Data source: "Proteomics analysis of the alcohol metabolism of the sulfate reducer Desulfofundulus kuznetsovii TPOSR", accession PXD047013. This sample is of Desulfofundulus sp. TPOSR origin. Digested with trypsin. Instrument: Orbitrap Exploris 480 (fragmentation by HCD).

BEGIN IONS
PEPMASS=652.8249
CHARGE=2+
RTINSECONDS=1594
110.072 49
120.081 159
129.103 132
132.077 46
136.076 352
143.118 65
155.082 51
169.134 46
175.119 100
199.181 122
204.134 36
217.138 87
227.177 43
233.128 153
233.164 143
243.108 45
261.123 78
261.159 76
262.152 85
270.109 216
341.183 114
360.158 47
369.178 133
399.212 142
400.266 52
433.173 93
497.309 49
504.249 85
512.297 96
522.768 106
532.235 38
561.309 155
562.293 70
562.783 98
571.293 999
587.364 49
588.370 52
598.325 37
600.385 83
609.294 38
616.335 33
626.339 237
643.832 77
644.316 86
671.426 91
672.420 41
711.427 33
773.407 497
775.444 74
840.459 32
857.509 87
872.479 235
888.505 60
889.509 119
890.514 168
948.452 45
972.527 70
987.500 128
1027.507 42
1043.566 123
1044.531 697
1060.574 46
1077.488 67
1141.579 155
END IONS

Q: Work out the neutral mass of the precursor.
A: M = (m/z − 1.00728) × 2 = 1303.635 Da.

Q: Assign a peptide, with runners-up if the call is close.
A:
1. YPGDVFNLHSR, confident

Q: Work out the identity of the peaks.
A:
- 110.072: imm. H
- 120.081: imm. F
- 136.076: imm. Y
- 155.082: internal PG
- 175.119: y1+
- 233.128: a2+
- 261.123: b2+
- 262.152: y2+
- 270.109: internal PGD
- 369.178: internal PGDV
- 399.212: y3+
- 433.173: b4+
- 504.249: a5+
- 512.297: y4+
- 522.768: y9++
- 532.235: b5+
- 562.293: y10-H2O++
- 562.783: y10-NH3++
- 571.293: y10++
- 626.339: y5+
- 644.316: precursor-NH3++
- 773.407: y6+
- 872.479: y7+
- 987.500: y8+
- 1027.507: y9-NH3+
- 1044.531: y9+
- 1141.579: y10+

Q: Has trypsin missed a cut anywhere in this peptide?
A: No missed cleavages.

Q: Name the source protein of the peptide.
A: ATP synthase subunit alpha (atpA, A0A6N7IV09, Desulfofundulus thermobenzoicus), residues 292 to 302 (not unique: other genes encoding it, 1).

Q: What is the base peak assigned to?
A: m/z 571.293 is y10++: the last 10 residues (PGDVFNLHSR), charge 2+.